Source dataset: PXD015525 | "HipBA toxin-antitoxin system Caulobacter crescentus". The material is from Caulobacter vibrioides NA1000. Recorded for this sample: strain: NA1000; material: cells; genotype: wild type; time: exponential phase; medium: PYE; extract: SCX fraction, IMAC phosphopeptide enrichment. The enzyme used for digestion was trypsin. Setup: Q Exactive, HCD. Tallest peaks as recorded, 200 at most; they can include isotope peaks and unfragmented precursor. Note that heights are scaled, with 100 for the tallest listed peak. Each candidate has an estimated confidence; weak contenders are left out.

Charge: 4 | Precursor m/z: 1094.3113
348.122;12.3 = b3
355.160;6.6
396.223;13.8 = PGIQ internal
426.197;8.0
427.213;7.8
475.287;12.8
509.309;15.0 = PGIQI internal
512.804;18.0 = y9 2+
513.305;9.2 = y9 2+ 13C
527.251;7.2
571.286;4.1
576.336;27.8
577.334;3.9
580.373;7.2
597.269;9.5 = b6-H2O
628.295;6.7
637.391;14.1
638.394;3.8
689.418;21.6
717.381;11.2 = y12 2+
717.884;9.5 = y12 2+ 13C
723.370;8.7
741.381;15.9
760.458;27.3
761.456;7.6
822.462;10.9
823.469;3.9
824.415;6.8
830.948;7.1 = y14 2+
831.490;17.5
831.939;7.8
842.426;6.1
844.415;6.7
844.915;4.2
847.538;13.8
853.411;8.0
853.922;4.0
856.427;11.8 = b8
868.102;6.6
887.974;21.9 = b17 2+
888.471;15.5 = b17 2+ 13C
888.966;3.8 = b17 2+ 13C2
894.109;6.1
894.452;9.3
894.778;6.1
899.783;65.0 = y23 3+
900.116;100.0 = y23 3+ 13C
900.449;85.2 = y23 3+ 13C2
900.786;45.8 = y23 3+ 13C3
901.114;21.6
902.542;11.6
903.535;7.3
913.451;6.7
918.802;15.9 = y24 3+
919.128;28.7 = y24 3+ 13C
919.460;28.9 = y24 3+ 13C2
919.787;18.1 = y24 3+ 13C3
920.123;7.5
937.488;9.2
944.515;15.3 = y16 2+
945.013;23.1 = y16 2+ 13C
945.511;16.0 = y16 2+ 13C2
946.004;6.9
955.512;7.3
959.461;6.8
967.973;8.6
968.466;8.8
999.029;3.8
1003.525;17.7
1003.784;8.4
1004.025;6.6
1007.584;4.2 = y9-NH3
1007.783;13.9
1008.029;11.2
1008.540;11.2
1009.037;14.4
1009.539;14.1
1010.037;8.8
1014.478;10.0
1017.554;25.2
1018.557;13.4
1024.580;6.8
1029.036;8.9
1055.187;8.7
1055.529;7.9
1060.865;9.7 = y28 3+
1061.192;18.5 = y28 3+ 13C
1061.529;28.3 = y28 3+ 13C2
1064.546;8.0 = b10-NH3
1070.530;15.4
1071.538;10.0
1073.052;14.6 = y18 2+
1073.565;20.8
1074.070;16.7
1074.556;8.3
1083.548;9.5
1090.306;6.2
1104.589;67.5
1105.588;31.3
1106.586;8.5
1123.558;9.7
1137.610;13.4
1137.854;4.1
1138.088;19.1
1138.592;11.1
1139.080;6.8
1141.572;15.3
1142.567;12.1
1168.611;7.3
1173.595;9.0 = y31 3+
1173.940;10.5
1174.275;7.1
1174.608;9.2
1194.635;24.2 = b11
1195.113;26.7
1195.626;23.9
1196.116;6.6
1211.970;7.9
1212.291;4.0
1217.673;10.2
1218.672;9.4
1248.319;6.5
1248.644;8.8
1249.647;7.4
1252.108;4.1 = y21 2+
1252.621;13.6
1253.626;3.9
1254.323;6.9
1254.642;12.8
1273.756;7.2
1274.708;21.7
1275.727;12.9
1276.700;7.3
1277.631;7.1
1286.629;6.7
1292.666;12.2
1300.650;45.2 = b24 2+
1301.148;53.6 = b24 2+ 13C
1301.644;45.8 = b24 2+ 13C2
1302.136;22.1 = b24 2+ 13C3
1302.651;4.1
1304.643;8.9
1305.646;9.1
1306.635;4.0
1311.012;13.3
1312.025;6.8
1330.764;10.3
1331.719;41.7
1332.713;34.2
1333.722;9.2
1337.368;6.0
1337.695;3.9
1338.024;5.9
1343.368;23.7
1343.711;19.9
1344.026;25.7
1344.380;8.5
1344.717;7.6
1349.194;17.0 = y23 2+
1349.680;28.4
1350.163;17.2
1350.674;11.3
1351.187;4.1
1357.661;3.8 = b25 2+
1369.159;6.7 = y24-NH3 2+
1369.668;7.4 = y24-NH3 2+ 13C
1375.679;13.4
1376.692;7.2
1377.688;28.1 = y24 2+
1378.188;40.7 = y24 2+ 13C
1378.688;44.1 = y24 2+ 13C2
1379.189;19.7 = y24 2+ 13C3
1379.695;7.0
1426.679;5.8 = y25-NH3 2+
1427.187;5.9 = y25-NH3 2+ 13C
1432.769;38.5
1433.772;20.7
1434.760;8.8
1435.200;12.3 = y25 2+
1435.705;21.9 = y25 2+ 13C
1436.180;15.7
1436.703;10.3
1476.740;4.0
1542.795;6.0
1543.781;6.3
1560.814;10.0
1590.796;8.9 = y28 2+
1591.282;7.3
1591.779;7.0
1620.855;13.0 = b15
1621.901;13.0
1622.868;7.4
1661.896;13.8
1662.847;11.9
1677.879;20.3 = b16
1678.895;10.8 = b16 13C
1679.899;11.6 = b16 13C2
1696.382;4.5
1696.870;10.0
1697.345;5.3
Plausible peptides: {"MDTPGIQIKPLPTLDGPPDNEQEINQVFFDNVRVPVANR": "good"}
Formula: C193H305N53O61S
Monoisotopic mass: 4373.2114 Da
Error: +1.1 ppm
Bonds covered: 14 of 38
From protein: Acyl-CoA dehydrogenase (CCNA_02215, A0A0H3C9U5)
Residues: 194-232
Species: Caulobacter vibrioides
Order taken from the database: M1-T3, P4-I8, K9-L11, P12-L14, D19-E21, Q22-E23, Q26-V27, F28-D30, N31-R39